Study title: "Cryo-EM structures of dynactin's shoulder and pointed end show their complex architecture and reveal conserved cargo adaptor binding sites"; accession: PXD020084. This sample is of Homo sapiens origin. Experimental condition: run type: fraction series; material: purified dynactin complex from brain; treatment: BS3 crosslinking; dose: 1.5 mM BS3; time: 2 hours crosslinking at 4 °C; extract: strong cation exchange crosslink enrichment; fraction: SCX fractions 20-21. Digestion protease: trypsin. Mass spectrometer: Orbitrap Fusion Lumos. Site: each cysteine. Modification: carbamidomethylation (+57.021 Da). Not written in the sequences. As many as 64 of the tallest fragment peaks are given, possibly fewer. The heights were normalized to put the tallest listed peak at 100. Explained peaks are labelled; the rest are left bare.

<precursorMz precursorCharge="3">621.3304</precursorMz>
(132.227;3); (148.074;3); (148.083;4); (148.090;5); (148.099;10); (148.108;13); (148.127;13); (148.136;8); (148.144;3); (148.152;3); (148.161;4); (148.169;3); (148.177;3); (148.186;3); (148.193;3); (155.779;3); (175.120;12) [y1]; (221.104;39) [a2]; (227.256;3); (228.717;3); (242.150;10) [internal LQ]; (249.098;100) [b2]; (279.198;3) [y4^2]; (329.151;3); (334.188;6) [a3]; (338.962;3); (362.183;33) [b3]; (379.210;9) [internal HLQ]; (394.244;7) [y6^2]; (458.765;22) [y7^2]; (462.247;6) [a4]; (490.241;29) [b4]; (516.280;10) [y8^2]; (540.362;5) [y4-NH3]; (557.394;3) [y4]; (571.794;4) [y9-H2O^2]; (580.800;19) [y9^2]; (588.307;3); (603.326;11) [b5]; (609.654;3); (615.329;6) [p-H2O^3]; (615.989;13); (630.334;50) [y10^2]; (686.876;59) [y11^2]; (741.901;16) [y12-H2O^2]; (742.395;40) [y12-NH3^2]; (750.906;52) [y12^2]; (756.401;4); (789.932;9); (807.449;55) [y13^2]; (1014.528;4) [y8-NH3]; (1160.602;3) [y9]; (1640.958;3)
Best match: [-17.0265]-QHLQLVEDETELLRR (99%)
PTMs: cyclisation to pyroglutamate on the N-terminus; Formula: C80H132N24O27; Precursor mass error: -0.0 ppm; Intensity explained: 83%; Protein's organism: Homo sapiens